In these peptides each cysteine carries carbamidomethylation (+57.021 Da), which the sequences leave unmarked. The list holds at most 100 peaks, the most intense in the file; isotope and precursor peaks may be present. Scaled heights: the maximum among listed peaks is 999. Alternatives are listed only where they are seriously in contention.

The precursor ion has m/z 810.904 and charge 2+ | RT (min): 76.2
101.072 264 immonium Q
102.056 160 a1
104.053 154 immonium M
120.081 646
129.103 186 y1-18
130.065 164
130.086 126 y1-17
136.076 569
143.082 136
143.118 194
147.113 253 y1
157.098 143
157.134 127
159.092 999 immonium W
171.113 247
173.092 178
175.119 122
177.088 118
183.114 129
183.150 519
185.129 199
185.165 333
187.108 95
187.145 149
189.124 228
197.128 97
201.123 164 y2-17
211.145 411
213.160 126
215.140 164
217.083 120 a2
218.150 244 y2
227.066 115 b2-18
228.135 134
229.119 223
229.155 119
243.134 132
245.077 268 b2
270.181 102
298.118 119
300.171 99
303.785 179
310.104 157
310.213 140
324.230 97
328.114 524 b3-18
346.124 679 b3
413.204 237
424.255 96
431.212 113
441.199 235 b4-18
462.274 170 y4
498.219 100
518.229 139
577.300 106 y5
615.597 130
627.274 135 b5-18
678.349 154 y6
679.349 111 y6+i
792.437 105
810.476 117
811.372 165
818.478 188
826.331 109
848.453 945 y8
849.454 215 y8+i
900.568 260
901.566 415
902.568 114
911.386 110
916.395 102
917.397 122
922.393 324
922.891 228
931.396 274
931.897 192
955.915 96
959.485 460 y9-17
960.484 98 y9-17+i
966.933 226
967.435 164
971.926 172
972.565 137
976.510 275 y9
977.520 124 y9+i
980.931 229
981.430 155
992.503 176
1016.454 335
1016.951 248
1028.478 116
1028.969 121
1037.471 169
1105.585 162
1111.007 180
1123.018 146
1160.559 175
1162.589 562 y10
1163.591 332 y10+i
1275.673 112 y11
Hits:
* EDTLWQGLTDMLAK (confidence 0.99)
Modified residues: none
Formula: C71H113N17O24S
Calculated monoisotopic mass: 1619.7865 Da
Matched intensity: 39%
Bond coverage: 10 of 13
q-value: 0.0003
Specificity: one end was not made by the enzyme
Residues whose order the peaks leave open: E1-D2, G7-L8, M11-L12

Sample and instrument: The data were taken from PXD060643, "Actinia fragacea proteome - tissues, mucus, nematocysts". The sample under study is from Actinia fragacea. Sample details: extract: SDT buffer protein extract, trypsin digest. Proteins were digested with trypsin. Instrument and fragmentation method: Q Exactive HF, HCD.